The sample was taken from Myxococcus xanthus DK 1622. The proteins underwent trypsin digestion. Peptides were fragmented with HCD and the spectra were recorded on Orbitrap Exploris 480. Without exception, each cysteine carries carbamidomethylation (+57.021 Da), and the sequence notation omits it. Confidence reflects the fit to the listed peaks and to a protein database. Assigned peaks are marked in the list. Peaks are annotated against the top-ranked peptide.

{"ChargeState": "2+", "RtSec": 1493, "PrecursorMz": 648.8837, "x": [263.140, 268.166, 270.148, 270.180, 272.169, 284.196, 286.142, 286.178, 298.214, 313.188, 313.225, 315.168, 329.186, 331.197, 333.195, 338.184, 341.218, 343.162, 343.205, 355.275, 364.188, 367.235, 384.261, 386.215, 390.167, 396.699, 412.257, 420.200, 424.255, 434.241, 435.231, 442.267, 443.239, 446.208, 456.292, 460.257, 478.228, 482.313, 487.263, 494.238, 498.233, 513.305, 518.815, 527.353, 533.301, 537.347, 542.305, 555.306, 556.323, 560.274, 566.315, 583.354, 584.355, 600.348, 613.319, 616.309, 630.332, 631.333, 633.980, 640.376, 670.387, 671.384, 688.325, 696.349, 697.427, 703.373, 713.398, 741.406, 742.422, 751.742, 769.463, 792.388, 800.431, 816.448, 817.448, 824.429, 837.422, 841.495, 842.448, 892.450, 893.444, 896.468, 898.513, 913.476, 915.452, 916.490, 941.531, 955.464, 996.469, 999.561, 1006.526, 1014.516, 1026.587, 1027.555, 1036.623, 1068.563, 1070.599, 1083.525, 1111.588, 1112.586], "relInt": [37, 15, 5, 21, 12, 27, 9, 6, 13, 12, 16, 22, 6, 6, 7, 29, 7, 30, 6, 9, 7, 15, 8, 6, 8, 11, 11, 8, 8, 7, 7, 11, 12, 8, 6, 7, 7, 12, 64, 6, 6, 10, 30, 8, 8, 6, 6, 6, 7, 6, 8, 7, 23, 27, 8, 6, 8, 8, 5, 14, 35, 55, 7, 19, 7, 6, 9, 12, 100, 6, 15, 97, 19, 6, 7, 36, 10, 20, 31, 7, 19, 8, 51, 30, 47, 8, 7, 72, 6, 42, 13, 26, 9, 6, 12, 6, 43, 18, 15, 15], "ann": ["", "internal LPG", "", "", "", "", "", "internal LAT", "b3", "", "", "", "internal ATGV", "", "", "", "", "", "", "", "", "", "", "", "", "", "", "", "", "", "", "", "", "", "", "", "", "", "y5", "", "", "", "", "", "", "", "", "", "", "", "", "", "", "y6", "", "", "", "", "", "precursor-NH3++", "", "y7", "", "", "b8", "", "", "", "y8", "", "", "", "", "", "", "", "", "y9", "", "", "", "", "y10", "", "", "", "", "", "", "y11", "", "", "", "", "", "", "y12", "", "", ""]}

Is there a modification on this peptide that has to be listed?
No, none.

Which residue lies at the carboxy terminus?
R, arginine.

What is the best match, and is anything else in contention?
* LLATGVAALPGSAR (near certain, 99%)

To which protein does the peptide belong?
Oligopeptide transporter, OPT family (MXAN_2405, Q1D9P8), residues 519 to 532.

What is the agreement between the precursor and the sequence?
Calc. m/z 648.8853, error -2.5 ppm.

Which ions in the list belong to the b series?
b3 and b8.

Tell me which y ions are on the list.
y5, y6, y7, y8, y9, y10, y11 and y12.